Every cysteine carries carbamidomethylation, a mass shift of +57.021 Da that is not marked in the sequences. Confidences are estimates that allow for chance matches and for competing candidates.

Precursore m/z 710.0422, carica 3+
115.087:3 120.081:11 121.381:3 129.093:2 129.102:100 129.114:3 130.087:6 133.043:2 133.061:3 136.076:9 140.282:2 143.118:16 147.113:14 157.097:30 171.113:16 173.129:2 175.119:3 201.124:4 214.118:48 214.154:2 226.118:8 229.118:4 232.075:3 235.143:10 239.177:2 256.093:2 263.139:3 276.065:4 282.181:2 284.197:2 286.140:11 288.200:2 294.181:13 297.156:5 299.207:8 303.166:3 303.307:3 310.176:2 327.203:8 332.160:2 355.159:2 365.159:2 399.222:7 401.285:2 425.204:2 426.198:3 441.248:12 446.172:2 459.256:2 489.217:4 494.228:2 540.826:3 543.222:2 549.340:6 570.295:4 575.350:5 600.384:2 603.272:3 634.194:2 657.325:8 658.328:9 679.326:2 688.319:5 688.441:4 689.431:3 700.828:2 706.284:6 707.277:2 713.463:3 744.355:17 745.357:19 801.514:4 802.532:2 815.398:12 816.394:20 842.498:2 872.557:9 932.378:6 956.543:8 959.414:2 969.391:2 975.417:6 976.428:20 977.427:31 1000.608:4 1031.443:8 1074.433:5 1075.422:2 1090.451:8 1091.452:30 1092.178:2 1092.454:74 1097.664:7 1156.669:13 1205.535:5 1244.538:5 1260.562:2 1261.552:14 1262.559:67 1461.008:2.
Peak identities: y1 +R = 175.119, y2 +L = 288.200, y3 +L = 401.285, y5 +SS = 575.350, y6 +L = 688.441, y7 +I = 801.514, y8 +A = 872.557, y9 +Q = 1000.608, y10 +P = 1097.664, y10^2+ = 549.340, b4 = 543.222, b5 +Y = 706.284, b7 +PE = 932.378, b8 +V = 1031.443, y10-NH3^2+ = 540.826, imm. F = 120.081, imm. R = 129.114, imm. Y = 136.076
Sequence: FHEEYPEVPQAILSSLLR (90%)
Precursor error: +2.2 ppm
Matched intensity: 10%
Bond coverage: 12 of 17
Neutral mass: 2127.105 Da

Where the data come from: The proteins had been digested by trypsin. Note that fragmentation was by HCD.